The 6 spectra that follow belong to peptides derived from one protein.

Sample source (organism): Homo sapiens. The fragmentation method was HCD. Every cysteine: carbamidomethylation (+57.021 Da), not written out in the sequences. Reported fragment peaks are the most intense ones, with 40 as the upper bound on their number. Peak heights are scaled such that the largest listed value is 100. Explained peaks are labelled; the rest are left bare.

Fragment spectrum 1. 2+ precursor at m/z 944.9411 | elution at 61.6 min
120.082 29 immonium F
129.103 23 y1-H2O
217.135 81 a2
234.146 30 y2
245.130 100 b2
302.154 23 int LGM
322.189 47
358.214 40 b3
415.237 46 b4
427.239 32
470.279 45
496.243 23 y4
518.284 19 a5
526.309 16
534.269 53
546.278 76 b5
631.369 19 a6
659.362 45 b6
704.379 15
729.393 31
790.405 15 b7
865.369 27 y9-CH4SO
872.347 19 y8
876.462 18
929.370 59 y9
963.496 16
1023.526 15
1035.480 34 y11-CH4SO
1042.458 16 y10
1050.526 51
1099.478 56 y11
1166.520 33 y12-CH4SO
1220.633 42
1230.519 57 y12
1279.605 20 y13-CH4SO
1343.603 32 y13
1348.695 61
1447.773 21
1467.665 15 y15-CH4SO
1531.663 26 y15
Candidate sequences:
#1 PFLGMIMGLGGGM[Oxidation]DFDSK [99%]

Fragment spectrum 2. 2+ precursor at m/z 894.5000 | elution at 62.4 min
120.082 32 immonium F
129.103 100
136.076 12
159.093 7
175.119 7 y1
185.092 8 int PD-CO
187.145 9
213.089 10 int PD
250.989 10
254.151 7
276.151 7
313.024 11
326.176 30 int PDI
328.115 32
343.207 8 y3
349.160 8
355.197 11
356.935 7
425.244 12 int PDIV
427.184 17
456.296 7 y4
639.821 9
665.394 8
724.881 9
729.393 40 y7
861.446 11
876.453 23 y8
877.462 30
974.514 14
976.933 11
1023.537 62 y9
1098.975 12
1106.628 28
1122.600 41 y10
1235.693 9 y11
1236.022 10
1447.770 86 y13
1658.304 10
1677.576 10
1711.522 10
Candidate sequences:
#1 LVKPDIVFFGESLPAR [90%]

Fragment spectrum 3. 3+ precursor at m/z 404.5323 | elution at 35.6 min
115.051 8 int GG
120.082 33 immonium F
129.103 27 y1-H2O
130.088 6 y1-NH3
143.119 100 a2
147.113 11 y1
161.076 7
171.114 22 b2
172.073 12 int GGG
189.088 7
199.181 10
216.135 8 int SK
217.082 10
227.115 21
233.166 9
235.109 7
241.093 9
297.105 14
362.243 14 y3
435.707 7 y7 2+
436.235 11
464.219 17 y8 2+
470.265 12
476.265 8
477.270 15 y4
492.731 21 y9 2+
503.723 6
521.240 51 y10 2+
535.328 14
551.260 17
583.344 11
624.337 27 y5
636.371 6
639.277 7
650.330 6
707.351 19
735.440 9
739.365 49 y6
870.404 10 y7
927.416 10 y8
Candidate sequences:
#1 GLGGGMDFDSKK [99%]

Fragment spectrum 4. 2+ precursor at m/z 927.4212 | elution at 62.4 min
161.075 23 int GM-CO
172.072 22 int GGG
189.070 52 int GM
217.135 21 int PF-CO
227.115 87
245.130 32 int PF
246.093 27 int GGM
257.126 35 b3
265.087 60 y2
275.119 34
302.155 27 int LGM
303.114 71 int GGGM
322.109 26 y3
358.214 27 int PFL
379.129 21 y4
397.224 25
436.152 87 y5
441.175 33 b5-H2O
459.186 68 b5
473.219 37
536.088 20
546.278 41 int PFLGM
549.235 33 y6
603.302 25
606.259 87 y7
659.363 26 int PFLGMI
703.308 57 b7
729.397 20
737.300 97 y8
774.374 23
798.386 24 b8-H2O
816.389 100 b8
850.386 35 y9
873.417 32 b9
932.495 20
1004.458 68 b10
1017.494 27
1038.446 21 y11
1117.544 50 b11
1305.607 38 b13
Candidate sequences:
#1 AGQSDPFLGMIMGLGGGMD [99%]

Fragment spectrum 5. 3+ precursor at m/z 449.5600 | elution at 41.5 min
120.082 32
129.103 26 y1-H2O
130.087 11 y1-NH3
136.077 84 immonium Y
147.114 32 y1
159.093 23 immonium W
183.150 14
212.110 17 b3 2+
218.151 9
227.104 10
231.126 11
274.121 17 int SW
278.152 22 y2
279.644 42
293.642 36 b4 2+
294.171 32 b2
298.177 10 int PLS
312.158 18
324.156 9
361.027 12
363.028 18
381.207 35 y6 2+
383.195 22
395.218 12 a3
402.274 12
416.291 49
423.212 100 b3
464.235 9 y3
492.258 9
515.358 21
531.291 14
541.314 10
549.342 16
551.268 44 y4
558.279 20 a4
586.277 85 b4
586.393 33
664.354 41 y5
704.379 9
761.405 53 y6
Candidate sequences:
#1 RHEYPLSWMK [90%]

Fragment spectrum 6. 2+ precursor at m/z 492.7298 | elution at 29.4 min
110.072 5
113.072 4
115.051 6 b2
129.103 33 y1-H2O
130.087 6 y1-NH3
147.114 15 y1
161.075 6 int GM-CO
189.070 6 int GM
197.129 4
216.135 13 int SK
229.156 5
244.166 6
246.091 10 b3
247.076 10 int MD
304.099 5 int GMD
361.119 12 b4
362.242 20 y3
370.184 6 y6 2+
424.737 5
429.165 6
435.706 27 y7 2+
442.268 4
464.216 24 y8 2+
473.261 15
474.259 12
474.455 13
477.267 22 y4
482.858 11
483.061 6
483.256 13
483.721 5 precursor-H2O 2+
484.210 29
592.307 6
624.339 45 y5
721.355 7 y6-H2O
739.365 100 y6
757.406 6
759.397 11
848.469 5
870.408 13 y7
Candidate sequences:
#1 GGMDFDSKK [99%]

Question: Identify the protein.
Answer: NAD-dependent protein deacetylase sirtuin-2 (SIRT2, Q8IXJ6).

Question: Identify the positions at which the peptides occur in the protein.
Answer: RHEYPLSWMK (201-210), LVKPDIVFFGESLPAR (227-242), AGQSDPFLGMIMGLGGGMD (290-308), PFLGMIMGLGGGMDFDSK (295-312), GLGGGMDFDSKK (302-313), GGMDFDSKK (305-313).

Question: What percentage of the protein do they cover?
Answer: The peptides include 50 of the 389 residues of the protein (13%).